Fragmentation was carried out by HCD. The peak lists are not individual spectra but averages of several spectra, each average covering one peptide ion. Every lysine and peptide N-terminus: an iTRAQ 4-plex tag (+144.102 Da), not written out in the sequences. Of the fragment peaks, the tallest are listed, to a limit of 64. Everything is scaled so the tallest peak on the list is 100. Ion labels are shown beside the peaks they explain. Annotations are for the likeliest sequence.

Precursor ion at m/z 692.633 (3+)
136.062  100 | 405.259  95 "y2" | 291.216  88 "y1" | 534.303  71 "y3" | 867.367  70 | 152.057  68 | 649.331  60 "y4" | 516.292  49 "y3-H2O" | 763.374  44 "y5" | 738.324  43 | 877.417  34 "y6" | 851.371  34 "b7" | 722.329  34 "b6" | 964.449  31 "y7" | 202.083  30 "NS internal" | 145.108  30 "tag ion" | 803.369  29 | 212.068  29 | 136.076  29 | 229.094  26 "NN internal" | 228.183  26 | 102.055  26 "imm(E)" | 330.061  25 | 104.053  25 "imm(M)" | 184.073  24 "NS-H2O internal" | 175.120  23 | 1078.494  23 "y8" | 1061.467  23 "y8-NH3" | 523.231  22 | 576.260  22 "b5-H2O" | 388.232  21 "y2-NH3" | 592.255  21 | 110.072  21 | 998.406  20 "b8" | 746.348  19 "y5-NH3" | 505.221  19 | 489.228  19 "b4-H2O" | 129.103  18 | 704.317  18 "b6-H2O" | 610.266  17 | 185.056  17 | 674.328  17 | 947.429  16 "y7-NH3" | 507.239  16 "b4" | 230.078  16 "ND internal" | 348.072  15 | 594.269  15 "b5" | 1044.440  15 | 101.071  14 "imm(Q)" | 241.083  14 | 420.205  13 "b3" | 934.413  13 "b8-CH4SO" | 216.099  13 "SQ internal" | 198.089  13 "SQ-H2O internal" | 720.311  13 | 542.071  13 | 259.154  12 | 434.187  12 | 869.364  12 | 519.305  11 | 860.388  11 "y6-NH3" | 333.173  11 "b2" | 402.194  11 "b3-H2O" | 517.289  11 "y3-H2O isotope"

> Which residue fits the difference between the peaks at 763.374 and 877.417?
For a gap of 114.043, the match is asparagine (N), with residue mass 114.043.

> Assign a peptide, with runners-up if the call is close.
GMSSSQEM(ox)NSNNDENK
Assignment confidence: 0.90
Other candidates: GM(ox)SSSQEMNSNNDENK, 0.10
The doubt is over which residue is modified.

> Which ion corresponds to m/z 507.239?
m/z 507.239 is labelled b4, which refers to the first 4 residues (GMSS), charge 1+.

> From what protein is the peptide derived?
Surface protein P113 (P113, Q8ILP3), residues 249 to 264.

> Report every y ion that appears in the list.
y1, y2, y3, y4, y5, y6, y7 and y8.